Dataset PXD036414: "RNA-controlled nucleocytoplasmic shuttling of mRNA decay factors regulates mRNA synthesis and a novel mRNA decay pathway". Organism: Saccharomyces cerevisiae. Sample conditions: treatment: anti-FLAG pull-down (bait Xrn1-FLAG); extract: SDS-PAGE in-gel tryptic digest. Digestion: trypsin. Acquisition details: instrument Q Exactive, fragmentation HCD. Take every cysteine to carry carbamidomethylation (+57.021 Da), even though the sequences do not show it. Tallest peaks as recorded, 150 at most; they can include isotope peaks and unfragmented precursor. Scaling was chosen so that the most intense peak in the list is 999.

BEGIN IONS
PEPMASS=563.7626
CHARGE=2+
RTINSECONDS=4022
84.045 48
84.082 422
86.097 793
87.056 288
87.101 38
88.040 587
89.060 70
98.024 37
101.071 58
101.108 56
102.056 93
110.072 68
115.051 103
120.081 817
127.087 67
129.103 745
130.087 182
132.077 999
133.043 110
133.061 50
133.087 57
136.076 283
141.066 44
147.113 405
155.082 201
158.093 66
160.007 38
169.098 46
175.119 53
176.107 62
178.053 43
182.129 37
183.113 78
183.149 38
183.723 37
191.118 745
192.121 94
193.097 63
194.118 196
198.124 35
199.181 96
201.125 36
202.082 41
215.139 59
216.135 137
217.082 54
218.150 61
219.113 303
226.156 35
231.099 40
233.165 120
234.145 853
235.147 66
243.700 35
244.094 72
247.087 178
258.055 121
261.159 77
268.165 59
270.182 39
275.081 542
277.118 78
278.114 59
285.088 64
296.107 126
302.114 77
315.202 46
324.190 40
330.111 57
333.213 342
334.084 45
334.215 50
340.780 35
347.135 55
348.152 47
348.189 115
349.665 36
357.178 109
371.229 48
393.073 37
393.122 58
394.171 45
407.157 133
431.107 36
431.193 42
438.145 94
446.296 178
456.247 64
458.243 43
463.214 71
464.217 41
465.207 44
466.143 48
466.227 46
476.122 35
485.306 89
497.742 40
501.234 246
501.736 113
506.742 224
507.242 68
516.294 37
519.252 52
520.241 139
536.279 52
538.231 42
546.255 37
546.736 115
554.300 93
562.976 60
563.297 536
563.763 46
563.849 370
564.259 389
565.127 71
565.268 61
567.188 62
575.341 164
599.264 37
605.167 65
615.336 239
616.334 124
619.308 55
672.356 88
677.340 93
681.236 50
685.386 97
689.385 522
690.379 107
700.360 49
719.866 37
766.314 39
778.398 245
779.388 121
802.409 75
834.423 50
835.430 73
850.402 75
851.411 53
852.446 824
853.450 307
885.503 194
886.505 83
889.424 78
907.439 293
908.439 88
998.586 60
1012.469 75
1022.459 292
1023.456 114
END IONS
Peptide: NCYNELVSK
Estimated confidence: very high, 99%
Lower-ranked matches: none
Theoretical neutral mass: 1125.5125 Da
Share of listed intensity explained: 42%
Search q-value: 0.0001
Protein match: Sister chromatid cohesion protein PDS5 (PDS5, Q04264)
Observed mass: 1125.511 Da
Residues whose order the peaks leave open: none
Peak identities: 84.045 imm E-H2O, 84.082 imm K-NH3, 86.097 imm L/I, 87.056 a1, 87.101 imm L/I isotope, 101.108 imm K, 102.056 imm E, 129.103 y1-H2O, 130.087 y1-NH3, 133.043 imm C(cam), 136.076 imm Y, 147.113 y1, 215.139 y4-NH3 2+, 216.135 y2-H2O, 234.145 y2, 235.147 y2 isotope, 247.087 a2, 258.055 b2-NH3, 275.081 b2, 315.202 y3-H2O, 333.213 y3, 334.215 y3 isotope, 357.178 internal NEL, 407.157 internal YNE, 438.145 b3, 446.296 y4, 456.247 internal NELV, 497.742 y8-H2O 2+, 506.742 y8 2+, 507.242 y8 2+ isotope, 520.241 internal YNEL, 563.763 p 2+, 567.188 internal CYNE, 575.341 y5, 672.356 y6-NH3, 681.236 b5, 689.385 y6, 835.430 y7-NH3, 852.446 y7, 853.450 y7 isotope, 1012.469 y8
Likely also present: AFETLTDSNK/2 at m/z 563.28, with 219.113 b2, 348.189 y3, 463.214 y4, 564.259 y5, 778.398 y7, 907.439 y8